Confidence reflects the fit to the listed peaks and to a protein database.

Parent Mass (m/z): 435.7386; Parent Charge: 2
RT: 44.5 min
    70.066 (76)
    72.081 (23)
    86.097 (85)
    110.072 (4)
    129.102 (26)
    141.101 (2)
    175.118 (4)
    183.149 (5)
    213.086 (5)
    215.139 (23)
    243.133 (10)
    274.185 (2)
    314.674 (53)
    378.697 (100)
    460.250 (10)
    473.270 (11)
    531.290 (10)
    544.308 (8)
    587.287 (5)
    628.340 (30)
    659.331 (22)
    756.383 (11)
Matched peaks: 175.118 [y1 +R], 274.185 [y2 +V], 460.250 [y4 +GE], 531.290 [y5 +A], 628.340 [y6 +P], 314.674 [y6^2], 243.133 [b2 +LE], 215.139 [a2], 70.066 [imm(P)], 72.081 [imm(V)], 86.097 [imm(L/I)]
Proposed sequence: LEPAGEVR
Posterior probability: 99%
Modified residues: none
Monoisotopic mass: 869.4607 Da
Matched intensity: 62%
Bonds covered: 5 of 7
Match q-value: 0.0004
Residues the ladder does not order: L1-E2, G5-E6

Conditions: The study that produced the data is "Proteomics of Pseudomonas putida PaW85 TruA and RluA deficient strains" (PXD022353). Sampled organism(s): Pseudomonas putida KT2440. Conditions of this sample: strain: PaW85 (KT2440 isogenic); material: whole cells; genotype: wild type; medium: M9 glucose + casamino acids; time: mid-log phase. Digestion: trypsin. The spectra were recorded on LTQ Orbitrap XL.